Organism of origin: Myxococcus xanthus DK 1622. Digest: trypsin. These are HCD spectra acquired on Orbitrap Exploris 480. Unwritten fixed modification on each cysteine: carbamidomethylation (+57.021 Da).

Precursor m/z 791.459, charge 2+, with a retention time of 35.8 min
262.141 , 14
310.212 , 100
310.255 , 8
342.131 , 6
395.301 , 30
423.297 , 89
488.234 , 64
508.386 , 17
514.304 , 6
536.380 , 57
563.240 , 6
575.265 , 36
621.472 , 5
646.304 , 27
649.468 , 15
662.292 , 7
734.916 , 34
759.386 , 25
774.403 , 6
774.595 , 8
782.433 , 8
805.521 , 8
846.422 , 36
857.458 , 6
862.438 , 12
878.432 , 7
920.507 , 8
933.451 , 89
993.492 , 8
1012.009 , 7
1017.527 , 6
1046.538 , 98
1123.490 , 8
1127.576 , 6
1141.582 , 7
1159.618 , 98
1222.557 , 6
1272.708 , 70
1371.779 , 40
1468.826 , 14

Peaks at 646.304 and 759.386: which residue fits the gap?
Measured gap 113.082 versus residue mass 113.084: a match to leucine or isoleucine (L/I).

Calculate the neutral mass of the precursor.
Evaluating 2 × (m/z − 1.00728) gives 1580.903 Da.

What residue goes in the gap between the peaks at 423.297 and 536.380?
They sit 113.083 apart, and that matches leucine or isoleucine (L/I) (residue mass 113.084).

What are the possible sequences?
{"IPVIILSSLASPEDK": "99%"}

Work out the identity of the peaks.
262.141: y2; 310.212: b3; 342.131: int. PED; 395.301: a4; 423.297: b4; 488.234: y4; 508.386: a5; 536.380: b5; 575.265: y5; 621.472: a6; 646.304: y6; 649.468: b6; 734.916: y14 2+; 759.386: y7; 805.521: b8-H2O; 846.422: y8; 933.451: y9; 1046.538: y10; 1159.618: y11; 1272.708: y12; 1371.779: y13; 1468.826: y14